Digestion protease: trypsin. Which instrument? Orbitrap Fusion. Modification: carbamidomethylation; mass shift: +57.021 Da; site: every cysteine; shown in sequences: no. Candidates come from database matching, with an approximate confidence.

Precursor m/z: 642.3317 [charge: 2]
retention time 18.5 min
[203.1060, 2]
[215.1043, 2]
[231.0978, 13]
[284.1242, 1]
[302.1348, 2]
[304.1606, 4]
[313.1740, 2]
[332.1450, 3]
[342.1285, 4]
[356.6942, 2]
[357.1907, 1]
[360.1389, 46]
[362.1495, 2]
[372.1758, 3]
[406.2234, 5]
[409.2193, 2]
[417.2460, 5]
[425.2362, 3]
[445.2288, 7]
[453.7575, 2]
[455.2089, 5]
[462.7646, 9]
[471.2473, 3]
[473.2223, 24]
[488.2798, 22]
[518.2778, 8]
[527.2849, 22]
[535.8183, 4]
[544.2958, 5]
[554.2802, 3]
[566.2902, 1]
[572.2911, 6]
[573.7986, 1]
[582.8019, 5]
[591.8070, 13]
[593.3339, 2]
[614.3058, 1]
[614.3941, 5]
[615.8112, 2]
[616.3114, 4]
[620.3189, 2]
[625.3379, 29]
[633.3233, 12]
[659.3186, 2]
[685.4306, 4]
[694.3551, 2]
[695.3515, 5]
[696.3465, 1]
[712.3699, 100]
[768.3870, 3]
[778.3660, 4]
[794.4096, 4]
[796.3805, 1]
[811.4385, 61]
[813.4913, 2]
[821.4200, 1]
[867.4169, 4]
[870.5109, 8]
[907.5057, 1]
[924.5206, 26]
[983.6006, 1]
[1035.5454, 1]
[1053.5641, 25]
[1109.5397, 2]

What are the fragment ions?
ion	m/z
y2	304.1606
y3	417.2460
y4	488.2798
y5	625.3379
y5^2+	313.1740
y6	712.3699
y7	811.4385
y7^2+	406.2234
y8	924.5206
y8^2+	462.7646
y9	1053.5641
y9^2+	527.2849
y10^2+	591.8070
b2	231.0978
b3	360.1389
b4	473.2223
b5	572.2911
b6	659.3186
b7	796.3805
b8	867.4169
b10	1109.5397
y6-H2O	694.3551
y7-NH3	794.4096
y8-H2O^2+	453.7575
y9-H2O	1035.5454
y9-H2O^2+	518.2778
y10-H2O^2+	582.8019
b3-H2O	342.1285
b4-H2O	455.2089
b5-H2O	554.2802
b7-H2O	778.3660
a3	332.1450
a4	445.2288
a5	544.2958
a7	768.3870
precursor-H2O^2+	633.3233
int(EEL)	372.1758
int(SHAI)	409.2193

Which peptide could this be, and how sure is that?
1) TEELVSHAIER | firm

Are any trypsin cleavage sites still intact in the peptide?
None.

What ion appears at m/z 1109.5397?
The peak at m/z 1109.5397 comes from b10, that is, the first 10 residues (TEELVSHAIE), charge 1+.

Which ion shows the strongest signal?
The annotation at m/z 712.3699 is y6, which stands for the last 6 residues (SHAIER), charge 1+.

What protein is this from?
Pyridoxal-phosphate dependent enzyme (EJB19_00610, A0AA94F4U6, Flavobacterium columnare), residues 349 to 359; it is shared, with other genes numbering 5.